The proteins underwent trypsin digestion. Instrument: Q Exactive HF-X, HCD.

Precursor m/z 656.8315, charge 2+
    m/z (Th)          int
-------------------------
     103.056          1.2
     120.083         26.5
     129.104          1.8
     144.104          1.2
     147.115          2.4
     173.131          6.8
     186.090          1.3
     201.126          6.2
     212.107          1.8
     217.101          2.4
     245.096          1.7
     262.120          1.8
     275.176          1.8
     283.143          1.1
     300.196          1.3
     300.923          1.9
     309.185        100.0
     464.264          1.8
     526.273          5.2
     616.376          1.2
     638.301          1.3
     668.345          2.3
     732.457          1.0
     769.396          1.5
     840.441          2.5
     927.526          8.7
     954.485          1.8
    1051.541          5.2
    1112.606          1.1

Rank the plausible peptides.
FNPNATFMSGVK (almost certain, 99%)

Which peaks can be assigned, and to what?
{"imm(F)": 120.083, "y10": 1051.541, "y10^2": 526.273, "y8": 840.441, "y1": 147.115, "y6": 668.345, "y1-H2O": 129.104, "b2": 262.120, "y9": 954.485, "b2-NH3": 245.096, "y7": 769.396, "int PNA": 283.143}

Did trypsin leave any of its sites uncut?
None present.

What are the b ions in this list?
b2.

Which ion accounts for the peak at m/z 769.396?
The ion y7 accounts for m/z 769.396: the last 7 residues (TFMSGVK), charge 1+.